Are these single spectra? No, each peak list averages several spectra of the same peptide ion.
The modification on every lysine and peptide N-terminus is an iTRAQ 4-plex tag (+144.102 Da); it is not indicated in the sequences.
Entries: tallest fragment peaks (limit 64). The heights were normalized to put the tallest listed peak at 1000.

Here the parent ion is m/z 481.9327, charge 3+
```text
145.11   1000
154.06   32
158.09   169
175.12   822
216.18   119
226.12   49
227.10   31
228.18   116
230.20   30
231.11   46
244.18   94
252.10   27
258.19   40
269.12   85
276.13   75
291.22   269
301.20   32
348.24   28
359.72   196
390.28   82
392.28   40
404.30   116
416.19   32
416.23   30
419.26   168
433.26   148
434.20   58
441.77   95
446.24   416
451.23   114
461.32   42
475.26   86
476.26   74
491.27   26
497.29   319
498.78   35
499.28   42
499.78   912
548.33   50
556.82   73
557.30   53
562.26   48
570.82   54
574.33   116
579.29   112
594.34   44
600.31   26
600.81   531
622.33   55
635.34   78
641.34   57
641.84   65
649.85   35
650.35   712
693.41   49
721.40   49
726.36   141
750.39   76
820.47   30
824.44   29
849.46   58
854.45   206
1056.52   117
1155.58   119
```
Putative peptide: VSDKFQFER 99%
PTMs: only the fixed ones
Chemical formula: C60[13C]6H102N16[15N]2O18
Calculated mass: 1442.7761 Da
Share of listed intensity explained: 64%
Bond coverage: 8 of 8
Stretches of unproven order: none
Ions assigned:
mz,ion
145.11,cleaved tag
158.09,y1-NH3
175.12,y1
216.18,a1
226.12,y3^2+
244.18,b1
276.13,internal FQ
359.72,b4^2+
433.26,b5^2+
434.20,y3-NH3
446.24,b3
451.23,y3
475.26,internal SDK
476.26,precursor-NH3^3+
491.27,y6-NH3^2+
497.29,b6^2+
499.78,y6^2+
548.33,internal KFQ
557.30,y7^2+
562.26,y4-NH3
570.82,b7^2+
579.29,y4
600.81,y8^2+
622.33,internal SDKF
635.34,b8^2+
726.36,y5

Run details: Source organism: Plasmodium falciparum. Fragmentation by HCD.